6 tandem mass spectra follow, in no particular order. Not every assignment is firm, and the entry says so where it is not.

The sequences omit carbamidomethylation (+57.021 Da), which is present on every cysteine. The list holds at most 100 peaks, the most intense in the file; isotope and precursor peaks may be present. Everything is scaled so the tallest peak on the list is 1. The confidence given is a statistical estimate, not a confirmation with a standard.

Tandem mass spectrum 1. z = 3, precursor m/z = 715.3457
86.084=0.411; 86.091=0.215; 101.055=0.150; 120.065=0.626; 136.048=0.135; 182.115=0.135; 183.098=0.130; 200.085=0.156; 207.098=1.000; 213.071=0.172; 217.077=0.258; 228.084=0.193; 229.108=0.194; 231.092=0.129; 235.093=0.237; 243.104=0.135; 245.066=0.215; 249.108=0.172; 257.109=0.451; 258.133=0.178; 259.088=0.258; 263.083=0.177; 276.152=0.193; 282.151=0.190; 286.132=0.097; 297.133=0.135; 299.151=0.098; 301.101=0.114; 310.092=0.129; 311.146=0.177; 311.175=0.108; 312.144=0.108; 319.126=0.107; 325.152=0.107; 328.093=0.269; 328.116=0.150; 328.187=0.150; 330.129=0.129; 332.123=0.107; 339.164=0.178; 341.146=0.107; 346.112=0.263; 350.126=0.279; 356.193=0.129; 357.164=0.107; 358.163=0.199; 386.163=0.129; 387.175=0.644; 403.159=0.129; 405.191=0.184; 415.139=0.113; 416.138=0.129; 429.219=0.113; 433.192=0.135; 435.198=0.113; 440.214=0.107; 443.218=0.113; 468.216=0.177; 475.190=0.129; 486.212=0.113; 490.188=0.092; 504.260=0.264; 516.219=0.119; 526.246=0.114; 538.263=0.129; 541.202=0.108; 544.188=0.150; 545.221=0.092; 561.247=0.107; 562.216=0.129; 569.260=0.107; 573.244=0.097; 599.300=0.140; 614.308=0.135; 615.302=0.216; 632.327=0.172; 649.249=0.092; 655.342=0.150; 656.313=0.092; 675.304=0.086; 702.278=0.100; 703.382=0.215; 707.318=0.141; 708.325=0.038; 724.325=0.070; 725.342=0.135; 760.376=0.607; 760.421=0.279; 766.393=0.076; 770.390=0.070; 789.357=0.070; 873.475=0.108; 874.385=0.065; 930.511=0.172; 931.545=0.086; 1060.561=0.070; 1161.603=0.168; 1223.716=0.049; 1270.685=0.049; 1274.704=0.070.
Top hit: SFDETISASFEGIGAQVEEK
Conf.: fairly high, 90%
Backbone bonds with an ion: 7 of 19; Taxon: Bacillus subtilis; Observed mass: 2143.015 Da
Matched peaks:
y2: 276.152
b3-H2O: 332.123
b3: 350.126
y3: 405.191
y4: 504.260
b5-H2O: 562.216
y5-H2O: 614.308
y5-NH3: 615.302
y5: 632.327
b6-H2O: 675.304
y7: 760.376
y8: 873.475

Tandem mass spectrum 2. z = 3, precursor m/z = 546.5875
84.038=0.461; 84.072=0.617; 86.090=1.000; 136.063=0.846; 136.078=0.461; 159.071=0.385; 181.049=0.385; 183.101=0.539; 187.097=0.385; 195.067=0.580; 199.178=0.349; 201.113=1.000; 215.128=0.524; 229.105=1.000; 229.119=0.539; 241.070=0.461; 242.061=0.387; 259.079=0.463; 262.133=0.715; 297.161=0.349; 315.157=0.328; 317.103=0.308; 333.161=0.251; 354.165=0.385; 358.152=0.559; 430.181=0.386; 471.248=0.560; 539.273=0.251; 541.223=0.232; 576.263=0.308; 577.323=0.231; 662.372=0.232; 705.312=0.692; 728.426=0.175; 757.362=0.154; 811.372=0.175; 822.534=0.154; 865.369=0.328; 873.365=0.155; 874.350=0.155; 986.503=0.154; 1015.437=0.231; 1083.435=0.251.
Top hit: VEELLYDAEENADK
Conf.: fairly high, 90%
Backbone bonds with an ion: 4 of 13; Taxon: Bacillus subtilis; Observed mass: 1636.741 Da
Matched peaks:
imm(Y): 136.078
b2: 229.119
b4: 471.248
y5: 576.263
y6: 705.312
y8-H2O: 873.365
y8-NH3: 874.350

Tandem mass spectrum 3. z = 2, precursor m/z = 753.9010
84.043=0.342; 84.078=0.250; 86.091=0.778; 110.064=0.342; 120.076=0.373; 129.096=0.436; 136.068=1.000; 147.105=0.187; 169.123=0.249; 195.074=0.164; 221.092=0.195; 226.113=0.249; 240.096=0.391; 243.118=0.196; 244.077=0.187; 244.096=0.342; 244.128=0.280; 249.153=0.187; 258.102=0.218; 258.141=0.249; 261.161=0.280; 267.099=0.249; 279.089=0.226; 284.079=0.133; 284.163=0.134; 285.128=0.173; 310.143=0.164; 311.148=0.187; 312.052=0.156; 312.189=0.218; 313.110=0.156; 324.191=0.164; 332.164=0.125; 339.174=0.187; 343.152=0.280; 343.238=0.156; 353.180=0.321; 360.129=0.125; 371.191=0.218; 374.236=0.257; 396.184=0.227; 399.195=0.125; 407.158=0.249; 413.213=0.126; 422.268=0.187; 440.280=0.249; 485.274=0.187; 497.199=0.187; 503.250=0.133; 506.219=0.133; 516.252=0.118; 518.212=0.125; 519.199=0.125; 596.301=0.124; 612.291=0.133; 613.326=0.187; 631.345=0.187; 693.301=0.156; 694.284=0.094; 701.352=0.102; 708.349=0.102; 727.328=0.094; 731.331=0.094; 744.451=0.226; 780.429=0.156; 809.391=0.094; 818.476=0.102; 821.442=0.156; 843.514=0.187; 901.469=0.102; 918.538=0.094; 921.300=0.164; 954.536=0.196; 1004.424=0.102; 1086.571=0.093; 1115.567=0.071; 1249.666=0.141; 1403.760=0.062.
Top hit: SGLYDQVIEQLNK
Conf.: fairly high, 90%
Backbone bonds with an ion: 5 of 12; Taxon: Bacillus subtilis; Observed mass: 1505.787 Da
Matched peaks:
y2-NH3: 244.128
b3: 258.141
y2: 261.161
y3: 374.236
y4-NH3: 485.274
y5-H2O: 613.326
y5: 631.345
y8-NH3: 954.536
y9: 1086.571
y10: 1249.666

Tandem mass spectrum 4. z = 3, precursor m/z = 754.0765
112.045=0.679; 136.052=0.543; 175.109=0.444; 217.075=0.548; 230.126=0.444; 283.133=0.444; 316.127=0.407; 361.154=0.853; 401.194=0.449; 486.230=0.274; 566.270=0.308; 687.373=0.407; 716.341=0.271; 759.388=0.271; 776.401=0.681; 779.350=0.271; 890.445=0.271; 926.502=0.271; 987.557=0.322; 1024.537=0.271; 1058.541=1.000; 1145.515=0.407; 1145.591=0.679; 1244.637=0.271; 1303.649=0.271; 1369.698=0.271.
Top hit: GSTAIRAVMEDINSKGLDASPK
Conf.: low, 60%
Observed mass: 2259.208 Da
Matched peaks:
b11²⁺: 566.270
y7: 687.373
y20²⁺: 1058.541
b12: 1244.637

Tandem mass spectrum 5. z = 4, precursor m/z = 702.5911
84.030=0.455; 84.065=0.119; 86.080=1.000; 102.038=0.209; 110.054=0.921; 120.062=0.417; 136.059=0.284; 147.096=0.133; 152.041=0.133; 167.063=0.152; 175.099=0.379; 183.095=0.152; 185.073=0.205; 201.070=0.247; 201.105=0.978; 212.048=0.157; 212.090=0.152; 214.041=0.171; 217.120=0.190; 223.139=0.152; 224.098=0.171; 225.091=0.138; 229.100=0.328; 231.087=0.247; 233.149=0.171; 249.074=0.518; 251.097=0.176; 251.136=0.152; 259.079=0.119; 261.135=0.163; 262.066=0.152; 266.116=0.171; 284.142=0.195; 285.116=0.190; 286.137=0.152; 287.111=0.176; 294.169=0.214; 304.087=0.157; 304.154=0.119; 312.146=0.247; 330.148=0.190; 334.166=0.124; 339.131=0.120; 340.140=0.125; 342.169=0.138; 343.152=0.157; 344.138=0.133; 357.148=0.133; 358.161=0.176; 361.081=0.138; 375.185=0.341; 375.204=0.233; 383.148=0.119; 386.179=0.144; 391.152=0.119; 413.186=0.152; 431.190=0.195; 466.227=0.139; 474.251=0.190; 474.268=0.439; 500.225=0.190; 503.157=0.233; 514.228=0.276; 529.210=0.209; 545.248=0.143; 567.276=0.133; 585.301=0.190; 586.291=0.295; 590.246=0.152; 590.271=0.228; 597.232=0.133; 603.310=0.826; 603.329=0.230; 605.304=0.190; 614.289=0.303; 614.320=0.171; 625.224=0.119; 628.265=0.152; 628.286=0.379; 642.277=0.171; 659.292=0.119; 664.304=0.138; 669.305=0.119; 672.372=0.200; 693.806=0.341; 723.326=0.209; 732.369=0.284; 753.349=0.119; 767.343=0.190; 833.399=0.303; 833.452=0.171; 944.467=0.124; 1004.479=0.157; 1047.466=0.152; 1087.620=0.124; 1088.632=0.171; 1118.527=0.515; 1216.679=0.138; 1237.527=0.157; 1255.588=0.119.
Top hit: DITFHQFDGGHMFLLSQTEEVAER
Conf.: fairly high, 90%
Backbone bonds with an ion: 9 of 23; Taxon: Bacillus subtilis; Observed mass: 2806.335 Da
Matched peaks:
y6-NH3²⁺: 358.161
y3: 375.204
y4: 474.268
y5-H2O: 585.301
y5-NH3: 586.291
y5: 603.310
b5: 614.289
b11²⁺: 628.286
b12²⁺: 693.806
y6: 732.369
b13²⁺: 767.343
y7: 833.399
b11-H2O: 1237.527

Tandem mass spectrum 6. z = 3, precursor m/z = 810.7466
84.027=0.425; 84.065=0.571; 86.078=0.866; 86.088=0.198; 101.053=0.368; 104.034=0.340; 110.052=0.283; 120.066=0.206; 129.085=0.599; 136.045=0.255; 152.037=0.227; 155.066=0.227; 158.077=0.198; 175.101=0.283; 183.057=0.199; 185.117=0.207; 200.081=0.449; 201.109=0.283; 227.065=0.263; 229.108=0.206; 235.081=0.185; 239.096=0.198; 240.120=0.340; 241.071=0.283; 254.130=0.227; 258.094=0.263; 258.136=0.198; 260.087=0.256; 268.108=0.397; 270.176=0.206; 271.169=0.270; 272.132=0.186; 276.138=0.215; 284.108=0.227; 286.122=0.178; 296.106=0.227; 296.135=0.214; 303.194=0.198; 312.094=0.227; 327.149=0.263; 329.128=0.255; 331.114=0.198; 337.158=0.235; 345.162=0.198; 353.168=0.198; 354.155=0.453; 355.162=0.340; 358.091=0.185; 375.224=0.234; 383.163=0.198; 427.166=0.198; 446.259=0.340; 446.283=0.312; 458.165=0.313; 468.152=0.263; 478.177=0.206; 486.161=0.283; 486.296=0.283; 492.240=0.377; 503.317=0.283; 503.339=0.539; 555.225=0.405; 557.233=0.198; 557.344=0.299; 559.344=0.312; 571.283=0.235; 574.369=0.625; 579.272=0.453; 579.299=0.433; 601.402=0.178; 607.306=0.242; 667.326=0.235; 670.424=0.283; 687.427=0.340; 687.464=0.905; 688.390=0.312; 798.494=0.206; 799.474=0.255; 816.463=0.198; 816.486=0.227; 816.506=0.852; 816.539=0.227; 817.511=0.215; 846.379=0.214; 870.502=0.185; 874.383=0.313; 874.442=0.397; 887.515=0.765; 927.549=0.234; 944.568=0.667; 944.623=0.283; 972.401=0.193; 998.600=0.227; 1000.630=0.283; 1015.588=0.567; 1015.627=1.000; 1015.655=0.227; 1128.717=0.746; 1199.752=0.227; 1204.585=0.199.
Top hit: KESFSPS[+79.9663]EMQAIAQELASLRK
Conf.: medium, 65%
Close rivals: KESFS[+79.9663]PSEMQAIAQELASLRK, very low, 20%
These differ only in where the modification sits.
Taxon: Bacillus subtilis; Observed mass: 2429.218 Da
Matched peaks under the best match:
b8-NH3²⁺: 478.177
y4-NH3: 486.296
b4: 492.240
y4: 503.339
y5-NH3: 557.344
y5: 574.369
b5: 579.272
y6-NH3: 670.424
y6: 687.464
y7-H2O: 798.494
y7-NH3: 799.474
y7: 816.486
b8-H3PO4: 874.383
y8: 944.568
y9: 1015.588

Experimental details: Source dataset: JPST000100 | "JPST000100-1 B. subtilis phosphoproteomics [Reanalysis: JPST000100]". Sample from Bacillus subtilis. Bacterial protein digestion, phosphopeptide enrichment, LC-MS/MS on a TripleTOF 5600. The sample was digested using trypsin. Spectrometer: TripleTOF 5600.